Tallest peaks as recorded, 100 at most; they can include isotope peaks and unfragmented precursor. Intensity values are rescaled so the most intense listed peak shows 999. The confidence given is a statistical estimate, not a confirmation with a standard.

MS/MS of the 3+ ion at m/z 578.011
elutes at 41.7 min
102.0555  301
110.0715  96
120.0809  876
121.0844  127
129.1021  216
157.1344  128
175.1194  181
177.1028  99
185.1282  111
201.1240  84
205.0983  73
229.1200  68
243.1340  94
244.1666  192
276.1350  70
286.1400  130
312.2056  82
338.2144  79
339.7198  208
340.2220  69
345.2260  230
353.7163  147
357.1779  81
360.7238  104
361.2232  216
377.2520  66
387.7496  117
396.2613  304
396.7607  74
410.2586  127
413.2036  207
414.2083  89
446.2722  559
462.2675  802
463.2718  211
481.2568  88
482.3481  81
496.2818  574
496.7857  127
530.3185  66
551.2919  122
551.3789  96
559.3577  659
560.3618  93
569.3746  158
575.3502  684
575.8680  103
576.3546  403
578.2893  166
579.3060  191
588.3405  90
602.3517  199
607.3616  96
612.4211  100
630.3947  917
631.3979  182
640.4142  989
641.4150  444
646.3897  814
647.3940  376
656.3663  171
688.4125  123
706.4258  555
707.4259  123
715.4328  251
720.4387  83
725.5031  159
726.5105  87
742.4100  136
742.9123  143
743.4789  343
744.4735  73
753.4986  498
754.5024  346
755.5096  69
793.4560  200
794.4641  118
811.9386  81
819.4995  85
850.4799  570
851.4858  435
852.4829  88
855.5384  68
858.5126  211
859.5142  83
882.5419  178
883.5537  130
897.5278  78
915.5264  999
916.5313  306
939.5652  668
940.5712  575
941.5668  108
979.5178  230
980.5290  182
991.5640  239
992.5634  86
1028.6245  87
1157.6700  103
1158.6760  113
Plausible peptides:
* RVLLSALEGFAITSVR (confidence 99%)
Chemical formula: C78H134N22O22; Monoisotopic mass: 1731.0043 Da; Cleavages seen: 11 of 15; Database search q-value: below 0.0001; Protein: DNA-directed RNA polymerase subunit alpha (rpoA, F0RF18); Precursor neutral mass: 1731.011 Da; Residues whose order the peaks leave open: R1-L4, S14-V15
Matched peaks: 102.06 -> imm E, 120.08 -> b_2-NH3++, 175.12 -> y_1, 276.14 -> int. GFA, 361.22 -> y_3, 377.25 -> b_7++, 462.27 -> y_4, 463.27 -> y_4 13C, 481.26 -> y_9-H2O++, 482.35 -> b_4, 569.37 -> b_5, 575.35 -> y_5, 576.35 -> y_5 13C, 612.42 -> a_6, 640.41 -> b_6, 641.42 -> b_6 13C, 646.39 -> y_6, 647.39 -> y_6 13C, 725.50 -> a_7, 726.51 -> a_7 13C, 753.50 -> b_7, 754.50 -> b_7 13C, 755.51 -> b_7 13C2, 793.46 -> y_7, 794.46 -> y_7 13C, 850.48 -> y_8, 851.49 -> y_8 13C, 852.48 -> y_8 13C2, 882.54 -> b_8, 939.57 -> b_9, 940.57 -> b_9 13C, 941.57 -> b_9 13C2, 979.52 -> y_9, 980.53 -> y_9 13C, 1157.67 -> b_11, 1158.68 -> b_11 13C
Likely also present: HKLLDVIGDLALTGIR (3+), giving 345.23 -> y_3, 446.27 -> y_4, 559.36 -> y_5, 630.39 -> y_6, 706.43 -> b_6, 743.48 -> y_7, 915.53 -> y_9, 991.56 -> b_9

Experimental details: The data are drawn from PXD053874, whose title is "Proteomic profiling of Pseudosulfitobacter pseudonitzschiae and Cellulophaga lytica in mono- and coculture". The study covers Cellulophaga lytica and Pseudosulfitobacter pseudonitzschiae. The sample: material: cells from agar colonies; medium: RMAR agar (1.2% agar). Enzymatic digestion was performed using trypsin. Acquisition: HCD on Orbitrap Exploris 480.